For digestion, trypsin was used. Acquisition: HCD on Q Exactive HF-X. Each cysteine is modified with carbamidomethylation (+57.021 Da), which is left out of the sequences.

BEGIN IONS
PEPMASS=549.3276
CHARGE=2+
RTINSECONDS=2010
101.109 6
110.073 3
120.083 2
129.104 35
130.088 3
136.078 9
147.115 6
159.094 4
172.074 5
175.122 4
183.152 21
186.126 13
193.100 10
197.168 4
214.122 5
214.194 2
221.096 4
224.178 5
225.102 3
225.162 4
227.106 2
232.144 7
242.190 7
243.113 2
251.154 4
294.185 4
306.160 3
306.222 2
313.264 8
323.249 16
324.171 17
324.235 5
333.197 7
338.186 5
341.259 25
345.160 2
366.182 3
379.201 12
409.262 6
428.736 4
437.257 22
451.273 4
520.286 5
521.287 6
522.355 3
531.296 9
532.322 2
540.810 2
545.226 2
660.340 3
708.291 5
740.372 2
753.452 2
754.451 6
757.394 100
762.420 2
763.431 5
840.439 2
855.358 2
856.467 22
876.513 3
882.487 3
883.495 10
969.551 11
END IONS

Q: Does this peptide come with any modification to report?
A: No reportable modification.

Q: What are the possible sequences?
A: KLVPEGIEGR, high

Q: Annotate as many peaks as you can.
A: 175.12 = y1; 232.14 = y2; 531.30 = y5; 660.34 = y6; 757.39 = y7; 379.20 = y7²⁺; 856.47 = y8; 428.74 = y8²⁺; 969.55 = y9; 242.19 = b2; 341.26 = b3; 740.37 = y7-NH3; 224.18 = b2-H2O; 225.16 = b2-NH3; 323.25 = b3-H2O; 324.24 = b3-NH3; 101.11 = a1; 214.19 = a2; 313.26 = a3; 540.81 = precursor-NH3²⁺; 227.11 = int(PE)

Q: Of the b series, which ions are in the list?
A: b2 and b3.